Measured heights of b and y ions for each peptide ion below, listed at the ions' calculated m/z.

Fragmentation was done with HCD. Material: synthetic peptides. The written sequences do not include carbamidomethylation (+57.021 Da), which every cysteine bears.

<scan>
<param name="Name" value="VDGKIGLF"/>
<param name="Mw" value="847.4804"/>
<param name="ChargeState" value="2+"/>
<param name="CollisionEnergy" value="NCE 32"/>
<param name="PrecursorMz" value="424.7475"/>
<mz_values>166.0863 215.1026 279.1703 336.1918 449.2758 513.3031 570.3246 577.3708 634.3923 683.4086 749.4192</mz_values>
<intensity_values>780 340 270 60 140 70 100 130 730 60 1000</intensity_values>
<assignment>"y1" "b2" "y2" "y3" "y4" "b5" "b6" "y5" "y6" "b7" "y7"</assignment>
</scan>

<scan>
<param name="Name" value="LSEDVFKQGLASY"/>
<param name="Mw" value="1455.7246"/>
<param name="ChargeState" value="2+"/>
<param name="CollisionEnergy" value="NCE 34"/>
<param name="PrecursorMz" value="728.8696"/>
<mz_values>182.0812 201.1234 269.1132 330.1660 340.1503 445.1929 457.2425 502.7560 510.2558 544.2613 638.3144 691.3297 766.4094 819.4247 913.4778 947.4833 1004.5048 1012.5462 1117.5887 1127.5731 1188.6259 1256.6157 1343.6478</mz_values>
<intensity_values>1000 400 930 50 70 370 50 20 20 110 60 50 210 20 220 50 110 40 30 50 20 30 40</intensity_values>
<assignment>"y1" "b2" "y2" "b3" "y3" "b4" "y8^2" "b9^2" "y5" "b5" "y6" "b6" "y7" "b7" "y8" "b8" "b9" "y9" "b10" "y10" "b11" "y11" "y12"</assignment>
</scan>

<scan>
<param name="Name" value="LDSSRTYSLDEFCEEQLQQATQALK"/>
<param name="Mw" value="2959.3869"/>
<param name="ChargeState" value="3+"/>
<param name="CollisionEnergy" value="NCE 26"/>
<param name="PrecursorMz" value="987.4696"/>
<mz_values>147.1128 229.1183 260.1969 316.1503 331.2340 444.2509 459.2926 500.7929 559.2834 560.3402 564.8222 569.7724 629.3435 631.3774 634.2937 660.3311 707.8279 759.4359 787.8432 823.3945 847.4143 852.3645 887.4945 910.4265 916.8858 980.9151 1000.5786 1023.5106 1037.4572 1101.4865 1128.6372 1138.5375 1165.5157 1201.0343 1251.5581 1257.6797 1267.5801 1315.5874 1351.1060 1386.7223 1407.6479 1414.6486 1546.7529 1574.6792 1693.8214 1703.7218 1832.7643 1960.8229</mz_values>
<intensity_values>410 60 280 50 430 30 330 40 70 540 50 90 20 610 180 100 90 680 80 340 30 80 1000 270 110 210 630 360 190 70 340 340 50 60 50 300 520 20 60 190 20 460 130 120 20 100 80 40</intensity_values>
<assignment>"y1" "b2" "y2" "b3" "y3" "y8^2" "y4" "y9^2" "b5" "y5" "y10^2" "b10^2" "y11^2" "y6" "b11^2" "b6" "b12^2" "y7" "b13^2" "b7" "y14^2" "b14^2" "y8" "b8" "b15^2" "b16^2" "y9" "b9" "b17^2" "b18^2" "y10" "b10" "b19^2" "b20^2" "b21^2" "y11" "b11" "b22^2" "b23^2" "y12" "b24^2" "b12" "y13" "b13" "y14" "b14" "b15" "b16"</assignment>
</scan>

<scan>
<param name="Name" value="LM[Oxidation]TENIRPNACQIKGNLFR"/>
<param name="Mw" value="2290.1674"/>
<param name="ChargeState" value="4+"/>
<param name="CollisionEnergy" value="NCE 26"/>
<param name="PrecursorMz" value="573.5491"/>
<mz_values>261.1267 525.2842 600.9932 606.3358 644.0074 677.6899 709.3721 726.7017 734.4308</mz_values>
<intensity_values>102 17 51 51 85 1000 34 305 34</intensity_values>
<assignment>"b2" "y13^3" "y15^3" "y5" "y16^3" "y17^3" "y12^2" "y18^3" "y6"</assignment>
</scan>

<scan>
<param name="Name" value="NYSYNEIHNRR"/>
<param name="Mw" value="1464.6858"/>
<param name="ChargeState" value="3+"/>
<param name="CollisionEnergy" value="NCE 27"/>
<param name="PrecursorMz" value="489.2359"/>
<mz_values>278.1135 348.2066 412.7279 469.7494 551.2811 594.7971 676.3287</mz_values>
<intensity_values>50 30 20 80 250 1000 120</intensity_values>
<assignment>"b2" "y5^2" "y6^2" "y7^2" "y8^2" "y9^2" "y10^2"</assignment>
</scan>